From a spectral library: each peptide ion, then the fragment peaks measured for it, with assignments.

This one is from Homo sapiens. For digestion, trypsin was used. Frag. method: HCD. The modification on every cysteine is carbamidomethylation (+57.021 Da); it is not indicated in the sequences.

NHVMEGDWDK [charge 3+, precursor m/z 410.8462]
101.071|5;
102.055|62 (immonium E);
104.053|33 (immonium M);
110.071|17 (immonium H);
111.117|16;
120.081|36;
127.050|6;
129.102|39 (y1-H2O);
130.050|16;
130.065|10;
130.086|26 (y1-NH3);
136.075|48;
137.103|6;
137.116|11;
143.118|8;
146.060|5;
147.113|47 (y1);
155.127|11;
159.091|29 (immonium W);
171.112|5;
173.056|6 (int GD);
173.128|8;
175.118|7;
183.113|10;
185.128|7;
187.071|5 (int EG);
199.181|6;
201.122|9;
203.614|12;
215.138|5;
216.099|5 (y3-NH3^2);
229.118|7;
233.164|9;
235.082|6 (b2-NH3);
240.134|5;
251.102|9;
252.109|56 (b2);
255.020|6;
258.144|5;
260.196|5;
262.139|32 (y2);
276.153|6;
282.129|5 (y4^2);
302.116|6;
306.030|6;
333.167|7 (b3-H2O);
334.146|7 (b3-NH3);
351.177|100 (b3);
369.120|7;
394.220|9;
427.201|6;
448.217|29 (y3);
482.217|31 (b4);
484.719|15;
546.294|7;
558.252|56;
563.246|11 (y4);
611.259|5 (b5);
620.265|40 (y5);
677.287|8;
731.301|18 (y6-H2O);
749.306|10 (y6);
840.356|7;
969.396|8
Match probability: 99%